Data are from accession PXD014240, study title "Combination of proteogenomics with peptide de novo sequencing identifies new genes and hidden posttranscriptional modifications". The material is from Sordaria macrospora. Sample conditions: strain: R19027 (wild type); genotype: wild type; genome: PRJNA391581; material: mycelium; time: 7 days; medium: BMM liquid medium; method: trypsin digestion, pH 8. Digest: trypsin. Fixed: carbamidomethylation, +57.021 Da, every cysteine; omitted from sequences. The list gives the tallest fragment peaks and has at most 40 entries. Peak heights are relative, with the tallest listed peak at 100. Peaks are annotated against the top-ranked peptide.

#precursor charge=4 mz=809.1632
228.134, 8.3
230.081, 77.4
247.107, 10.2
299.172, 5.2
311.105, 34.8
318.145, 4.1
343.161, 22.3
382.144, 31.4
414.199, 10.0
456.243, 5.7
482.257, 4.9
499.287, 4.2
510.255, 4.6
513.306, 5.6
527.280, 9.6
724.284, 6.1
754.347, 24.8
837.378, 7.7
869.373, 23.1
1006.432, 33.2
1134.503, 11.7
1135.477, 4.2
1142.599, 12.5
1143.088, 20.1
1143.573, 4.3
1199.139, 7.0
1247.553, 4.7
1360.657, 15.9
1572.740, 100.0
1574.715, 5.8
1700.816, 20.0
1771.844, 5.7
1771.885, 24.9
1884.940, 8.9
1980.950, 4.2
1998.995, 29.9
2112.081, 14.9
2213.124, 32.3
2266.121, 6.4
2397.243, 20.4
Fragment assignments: 754.347: y6, 869.373: y7, 1006.432: y8, 1134.503: y9, 1360.657: y11, 1572.740: y13, 1700.816: y14, 1771.885: y15, 1884.940: y16, 1998.995: y17, 2112.081: y18, 2213.124: y19, 1142.599: y20++, 2397.243: y21, 1199.139: y21++, 311.105: b2, 382.144: b3, 837.378: b7, 247.107: b2-CH4SO, 318.145: b3-CH4SO, 228.134: internal LN, 299.172: internal ALN, 343.161: internal LND, 414.199: internal ALND, 456.243: internal LNDL
Interpretation: YM[+15.9949]ALNDLLATLNIAKPDLLQHDYNTSNR
Conf.: confident, 99%
Precursor error: +1.6 ppm | Share of listed intensity explained: 76% | Bond coverage: 16 of 27 | Source protein: TATA-binding protein interacting (TIP20) domain-containing protein (SMACR_07972, A0A8S8ZMD9) | Residues: 30-57 | Organism: Sordaria macrospora | Observed mass: 3232.624 Da